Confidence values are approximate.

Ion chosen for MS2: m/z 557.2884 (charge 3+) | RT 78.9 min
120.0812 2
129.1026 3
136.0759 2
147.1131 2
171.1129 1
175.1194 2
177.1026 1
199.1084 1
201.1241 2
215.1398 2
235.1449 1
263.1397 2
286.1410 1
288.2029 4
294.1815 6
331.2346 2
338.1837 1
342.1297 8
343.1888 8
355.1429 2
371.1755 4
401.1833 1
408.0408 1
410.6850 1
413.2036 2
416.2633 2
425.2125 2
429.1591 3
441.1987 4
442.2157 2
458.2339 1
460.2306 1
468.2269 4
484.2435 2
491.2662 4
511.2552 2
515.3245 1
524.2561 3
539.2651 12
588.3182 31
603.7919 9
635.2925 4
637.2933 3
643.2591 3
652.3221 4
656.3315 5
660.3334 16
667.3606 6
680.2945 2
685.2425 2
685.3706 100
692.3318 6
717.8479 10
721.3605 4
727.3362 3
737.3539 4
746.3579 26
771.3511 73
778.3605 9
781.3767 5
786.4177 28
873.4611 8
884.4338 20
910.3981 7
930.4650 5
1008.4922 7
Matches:
1. KSPEDVDITPPC[Carbamidomethyl]LAK (prob. 99%)
Elemental formula: C72H120N18O25S | Error: +2.5 ppm | Cleavages seen: 8 of 14 | Protein's organism: Toxoplasma gondii
Explained peaks: 685.37 -> y6; 771.35 -> b7; 588.32 -> y5; 786.42 -> y7; 884.43 -> b8; 539.27 -> internal-PPC[Carbamidomethyl]LA; 717.85 -> b13-18^2; 343.19 -> y6^2; 342.13 -> internal-PED; 656.33 -> b6; 441.20 -> internal-PEDV; 468.23 -> internal-PPC[Carbamidomethyl]L; 491.27 -> y4; 371.18 -> internal-PC[Carbamidomethyl]L; 129.10 -> y1-18; 429.16 -> internal-SPED; 355.14 -> internal-PPC[Carbamidomethyl]; 442.22 -> internal-PC[Carbamidomethyl]LA; 147.11 -> y1; 201.12 -> y2-17; 215.14 -> internal-IT; 331.23 -> y3; 484.24 -> b9-18^2; 199.11 -> b2-17

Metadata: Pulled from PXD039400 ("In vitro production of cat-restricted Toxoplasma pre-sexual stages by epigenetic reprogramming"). The study's record names Homo sapiens and Toxoplasma gondii RH. Sample conditions: strain: RH AP2XII-1 mAID / AP2XI-2 mAID; material: infected human foreskin fibroblast cells; genotype: AP2XII-1 and AP2XI-2 conditional double knockdown (auxin-inducible degron); treatment: indole-3-acetic acid (AP2 depletion); time: 48 h; medium: DMEM with 10% fetal bovine serum. Proteolysis: trypsin. The data come from Q Exactive HF.